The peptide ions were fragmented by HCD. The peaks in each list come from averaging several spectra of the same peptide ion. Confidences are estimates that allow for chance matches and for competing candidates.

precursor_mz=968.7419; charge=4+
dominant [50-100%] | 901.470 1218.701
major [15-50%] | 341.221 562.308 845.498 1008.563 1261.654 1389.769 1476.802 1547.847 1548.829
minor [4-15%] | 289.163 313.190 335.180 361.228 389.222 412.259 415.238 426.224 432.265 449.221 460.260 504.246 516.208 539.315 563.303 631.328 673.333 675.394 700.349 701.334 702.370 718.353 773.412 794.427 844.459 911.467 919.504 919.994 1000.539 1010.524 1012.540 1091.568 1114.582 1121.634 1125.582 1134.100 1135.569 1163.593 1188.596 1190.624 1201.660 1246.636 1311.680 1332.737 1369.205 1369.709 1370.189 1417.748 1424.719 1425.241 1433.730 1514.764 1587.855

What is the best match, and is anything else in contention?
VLQAADFVYQDNQLGWWHIGLGVFNVGAAYIHNR
Estimated confidence: 99%

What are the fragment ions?
901.47	y8
1261.65	y11
341.22	b3
1369.71	y24^2 M+1
1587.86	y15
1134.10	y20^2
1514.76	b27^2
702.37	y5
1000.54	y9
844.46	b8
1114.58	y10
773.41	y6
1417.75	y13
313.19	int LQA
426.22	y3
460.26	int VFNV
1424.72	y25-NH3^2
919.50	y17^2
1369.21	y24^2
919.99	y17^2 M+1
539.32	y4
1190.62	y21^2
1425.24	y25-NH3^2 M+1
794.43	y15^2
1370.19	y24^2 M+2
631.33	y11^2
1135.57	b10
289.16	y2
1125.58	y20-NH3^2
1012.54	y18^2
412.26	b4
1311.68	y23^2